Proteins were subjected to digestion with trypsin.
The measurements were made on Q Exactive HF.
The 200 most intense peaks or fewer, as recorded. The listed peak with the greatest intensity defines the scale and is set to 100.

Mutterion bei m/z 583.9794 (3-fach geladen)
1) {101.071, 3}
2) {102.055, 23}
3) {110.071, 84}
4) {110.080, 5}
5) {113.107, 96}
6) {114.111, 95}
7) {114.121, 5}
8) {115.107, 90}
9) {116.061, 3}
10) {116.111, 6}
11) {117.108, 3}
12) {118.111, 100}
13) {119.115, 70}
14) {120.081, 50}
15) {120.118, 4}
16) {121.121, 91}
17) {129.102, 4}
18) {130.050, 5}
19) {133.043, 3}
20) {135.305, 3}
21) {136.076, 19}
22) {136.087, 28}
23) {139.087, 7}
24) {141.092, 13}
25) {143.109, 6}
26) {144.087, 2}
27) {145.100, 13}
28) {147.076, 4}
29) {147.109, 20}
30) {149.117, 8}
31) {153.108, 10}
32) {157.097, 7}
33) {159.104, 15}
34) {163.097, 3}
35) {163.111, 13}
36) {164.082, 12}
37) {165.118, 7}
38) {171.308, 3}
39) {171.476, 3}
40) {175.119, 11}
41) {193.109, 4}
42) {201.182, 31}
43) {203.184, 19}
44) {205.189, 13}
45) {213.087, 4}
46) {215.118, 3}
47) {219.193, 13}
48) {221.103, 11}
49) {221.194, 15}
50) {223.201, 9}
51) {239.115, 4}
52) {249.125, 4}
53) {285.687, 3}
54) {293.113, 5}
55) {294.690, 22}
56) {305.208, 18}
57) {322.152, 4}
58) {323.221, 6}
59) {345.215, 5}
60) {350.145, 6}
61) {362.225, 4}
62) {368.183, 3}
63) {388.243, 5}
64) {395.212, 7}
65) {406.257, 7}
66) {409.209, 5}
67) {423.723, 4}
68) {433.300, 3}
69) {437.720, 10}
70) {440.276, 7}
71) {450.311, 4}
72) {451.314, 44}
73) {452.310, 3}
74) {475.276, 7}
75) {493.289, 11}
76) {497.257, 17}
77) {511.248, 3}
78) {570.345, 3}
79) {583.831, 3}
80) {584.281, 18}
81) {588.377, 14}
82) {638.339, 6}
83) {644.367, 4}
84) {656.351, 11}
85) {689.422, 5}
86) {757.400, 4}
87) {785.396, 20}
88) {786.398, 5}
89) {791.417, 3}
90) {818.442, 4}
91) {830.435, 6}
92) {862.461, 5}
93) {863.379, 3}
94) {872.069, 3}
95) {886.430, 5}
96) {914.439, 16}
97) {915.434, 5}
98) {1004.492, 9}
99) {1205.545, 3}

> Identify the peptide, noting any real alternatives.
(+304.21)-TSYEEFTHK(+304.21) - confident, 99%

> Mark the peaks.
E immonium at 102.055 | H immonium at 110.071 | tag reporter at 113.107 | tag reporter at 114.111 | tag reporter at 114.121 | tag reporter at 115.107 | tag reporter at 116.111 | tag reporter at 117.108 | tag reporter at 118.111 | tag reporter at 119.115 | tag reporter at 120.118 | tag reporter at 121.121 | Y immonium at 136.076 | y2++ at 294.690 | intact tag at 305.208 | y3++ at 345.215 | b1 at 406.257 | y1 at 451.314 | b2-H2O at 475.276 | b2 at 493.289 | y2 at 588.377 | b3-H2O at 638.339 | b3 at 656.351 | y3 at 689.422 | a4 at 757.400 | b4 at 785.396 | b4 isotope at 786.398 | b5 at 914.439

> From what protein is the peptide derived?
Pre-mRNA-processing-splicing factor 8 (A0A8C2RQZ4), residues 1202 to 1210 (not unique: other genes encoding it, 1).

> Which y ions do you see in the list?
y1, y2 and y3.

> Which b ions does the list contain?
b1, b2, b3, b4 and b5.

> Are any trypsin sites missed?
No, none.